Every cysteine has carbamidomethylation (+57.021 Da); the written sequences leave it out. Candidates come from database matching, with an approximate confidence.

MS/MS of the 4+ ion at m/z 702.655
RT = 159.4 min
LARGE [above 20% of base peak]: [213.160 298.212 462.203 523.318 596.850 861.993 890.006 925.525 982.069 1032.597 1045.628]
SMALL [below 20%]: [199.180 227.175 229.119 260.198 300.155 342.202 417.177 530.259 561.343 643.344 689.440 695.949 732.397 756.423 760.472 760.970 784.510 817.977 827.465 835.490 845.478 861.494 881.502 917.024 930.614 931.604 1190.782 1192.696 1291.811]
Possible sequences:
1. AILLDAFTIAGSDEVTFILKKMAVLK (very strong)
Bonds covered: 15 of 25 | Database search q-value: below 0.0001 | Neutral mass: 2806.591 Da
Marked peaks: 890.006 is y16²⁺, 925.525 is y17²⁺, 213.160 is internal VL, 1032.597 is y19²⁺, 982.069 is y18²⁺, 298.212 is b3, 861.993 is y15²⁺ 13C, 342.202 is internal LLD, 1291.811 is y11, 861.494 is y15²⁺, 199.180 is internal IL-CO, 930.614 is y8, 827.465 is b8-H2O, 817.977 is y14²⁺, 845.478 is b8, 917.024 is y17-NH3²⁺, 1190.782 is y10, 260.198 is y2, 760.970 is y13²⁺ 13C, 229.119 is internal LD, 695.949 is y12²⁺, 227.175 is internal IL, 881.502 is y16-NH3²⁺, 689.440 is y6, 561.343 is y5, 300.155 is internal LDA, 760.472 is y13²⁺

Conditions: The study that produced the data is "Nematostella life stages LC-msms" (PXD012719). Material from Nematostella vectensis was analysed. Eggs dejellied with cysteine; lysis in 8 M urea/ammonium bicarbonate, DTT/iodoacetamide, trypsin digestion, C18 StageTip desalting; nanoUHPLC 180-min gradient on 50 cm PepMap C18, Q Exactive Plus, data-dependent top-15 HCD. The protein sample was treated with trypsin for digestion. Method used for fragmentation: HCD.